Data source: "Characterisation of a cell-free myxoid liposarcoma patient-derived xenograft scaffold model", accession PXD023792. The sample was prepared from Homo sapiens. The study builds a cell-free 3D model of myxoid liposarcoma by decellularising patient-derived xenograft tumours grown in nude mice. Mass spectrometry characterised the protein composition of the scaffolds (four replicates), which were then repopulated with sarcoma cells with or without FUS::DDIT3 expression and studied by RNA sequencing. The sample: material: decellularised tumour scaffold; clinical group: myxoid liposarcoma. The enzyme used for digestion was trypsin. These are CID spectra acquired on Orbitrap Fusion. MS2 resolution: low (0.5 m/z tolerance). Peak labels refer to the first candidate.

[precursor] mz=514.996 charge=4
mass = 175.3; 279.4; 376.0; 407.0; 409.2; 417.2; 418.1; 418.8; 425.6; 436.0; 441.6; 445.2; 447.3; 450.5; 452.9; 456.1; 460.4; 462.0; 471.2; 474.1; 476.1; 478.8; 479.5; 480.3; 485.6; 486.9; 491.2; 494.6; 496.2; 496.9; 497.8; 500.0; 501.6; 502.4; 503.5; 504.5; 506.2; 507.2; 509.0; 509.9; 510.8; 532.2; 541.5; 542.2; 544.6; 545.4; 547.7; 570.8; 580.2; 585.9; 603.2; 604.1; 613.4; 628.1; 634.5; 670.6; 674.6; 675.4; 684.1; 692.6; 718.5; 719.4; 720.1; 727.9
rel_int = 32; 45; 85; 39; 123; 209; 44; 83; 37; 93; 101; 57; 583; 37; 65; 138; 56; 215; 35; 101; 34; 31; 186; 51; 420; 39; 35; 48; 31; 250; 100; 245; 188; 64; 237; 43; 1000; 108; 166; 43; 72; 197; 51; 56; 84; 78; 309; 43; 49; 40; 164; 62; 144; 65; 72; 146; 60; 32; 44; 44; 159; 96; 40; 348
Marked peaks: y10^3 = 409.2, y3 = 417.2, y3 M+1 = 418.1, b2 = 445.2, y11^3 = 447.3, y4 = 532.2, y9^2 = 544.6, b13^3 = 547.7, y5 = 603.2, y5 M+1 = 604.1, y10^2 = 613.4, y11^2 = 670.6, b5 = 718.5, b5 M+1 = 719.4, y12^2 or b11^2 = 727.9
ID: (+229.16)-SQGTDNHREEAADNQR, probability 99%
Elemental formula: C77[13C]4H130N29[15N]O33; Backbone bonds with an ion: 7 of 15; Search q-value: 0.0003; Source protein: Coiled-coil domain-containing protein 8 (CCDC8, Q9H0W5); Protein's organism: Homo sapiens